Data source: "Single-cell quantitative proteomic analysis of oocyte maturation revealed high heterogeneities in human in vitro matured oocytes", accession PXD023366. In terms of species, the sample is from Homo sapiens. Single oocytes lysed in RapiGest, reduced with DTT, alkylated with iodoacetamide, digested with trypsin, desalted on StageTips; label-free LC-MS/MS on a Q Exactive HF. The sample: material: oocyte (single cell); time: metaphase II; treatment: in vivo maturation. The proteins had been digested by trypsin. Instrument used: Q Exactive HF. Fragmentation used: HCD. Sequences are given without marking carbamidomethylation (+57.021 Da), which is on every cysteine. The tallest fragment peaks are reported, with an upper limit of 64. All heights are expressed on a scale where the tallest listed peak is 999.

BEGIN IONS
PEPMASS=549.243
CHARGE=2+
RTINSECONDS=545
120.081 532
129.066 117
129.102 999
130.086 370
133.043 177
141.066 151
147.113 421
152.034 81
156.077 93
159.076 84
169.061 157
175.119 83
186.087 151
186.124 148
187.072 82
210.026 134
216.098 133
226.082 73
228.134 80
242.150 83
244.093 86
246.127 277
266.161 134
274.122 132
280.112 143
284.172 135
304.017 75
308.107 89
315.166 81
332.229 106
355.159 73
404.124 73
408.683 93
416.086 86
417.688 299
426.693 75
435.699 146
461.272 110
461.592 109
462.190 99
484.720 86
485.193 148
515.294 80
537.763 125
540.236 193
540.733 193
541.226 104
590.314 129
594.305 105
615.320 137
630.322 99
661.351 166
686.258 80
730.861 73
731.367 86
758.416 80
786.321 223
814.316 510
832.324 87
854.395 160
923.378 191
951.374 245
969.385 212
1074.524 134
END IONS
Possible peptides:
  KEDM[+15.9949]M[+15.9949]FHK (prob. 0.90)
Mods: oxidation on M4 and oxidation on M5
Calculated monoisotopic mass: 1096.4682 Da
Explained intensity: 45%
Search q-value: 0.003
Taxon: Homo sapiens
Order not shown by the fragments: E2-F6
Interpreted peaks:
120.081,imm. F
129.102,y1-H2O
130.086,y1-NH3
147.113,y1
266.161,y2-H2O
284.172,y2
355.159,b3-H2O
485.193,y7^2
540.236,prec-H2O^2
540.733,prec-NH3^2
786.321,a6
814.316,b6
923.378,a7
951.374,b7
969.385,y7